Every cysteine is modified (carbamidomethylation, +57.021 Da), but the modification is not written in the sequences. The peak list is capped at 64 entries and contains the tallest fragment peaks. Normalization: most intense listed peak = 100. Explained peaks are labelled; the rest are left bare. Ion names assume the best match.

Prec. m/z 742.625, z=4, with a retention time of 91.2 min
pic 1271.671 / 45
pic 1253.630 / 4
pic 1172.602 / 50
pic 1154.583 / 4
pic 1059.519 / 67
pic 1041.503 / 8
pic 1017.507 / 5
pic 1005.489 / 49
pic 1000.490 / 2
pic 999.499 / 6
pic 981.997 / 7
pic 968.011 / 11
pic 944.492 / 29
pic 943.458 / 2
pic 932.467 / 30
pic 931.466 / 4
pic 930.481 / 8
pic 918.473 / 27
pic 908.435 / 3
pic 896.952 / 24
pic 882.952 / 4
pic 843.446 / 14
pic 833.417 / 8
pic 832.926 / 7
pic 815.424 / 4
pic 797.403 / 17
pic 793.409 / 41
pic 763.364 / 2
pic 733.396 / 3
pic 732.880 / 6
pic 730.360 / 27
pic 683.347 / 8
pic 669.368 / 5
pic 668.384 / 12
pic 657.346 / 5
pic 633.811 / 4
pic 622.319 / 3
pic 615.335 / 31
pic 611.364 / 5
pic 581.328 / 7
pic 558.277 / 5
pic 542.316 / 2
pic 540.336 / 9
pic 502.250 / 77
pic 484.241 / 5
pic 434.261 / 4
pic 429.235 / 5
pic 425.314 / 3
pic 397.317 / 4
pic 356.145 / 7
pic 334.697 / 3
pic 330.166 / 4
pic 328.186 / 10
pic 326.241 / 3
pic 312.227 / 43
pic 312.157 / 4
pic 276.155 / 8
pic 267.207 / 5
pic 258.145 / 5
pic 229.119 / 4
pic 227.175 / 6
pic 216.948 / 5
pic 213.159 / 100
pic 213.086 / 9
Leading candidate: none found

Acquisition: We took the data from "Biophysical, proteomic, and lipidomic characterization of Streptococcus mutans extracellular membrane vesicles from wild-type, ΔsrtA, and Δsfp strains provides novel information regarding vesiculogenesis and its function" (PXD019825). This sample is of Streptococcus mutans serotype C origin. Recorded for this sample: material: cytoplasmic membrane; medium: Terleckyj defined medium; genotype: srtA deletion. The digest was prepared with trypsin. Measured on Q Exactive HF.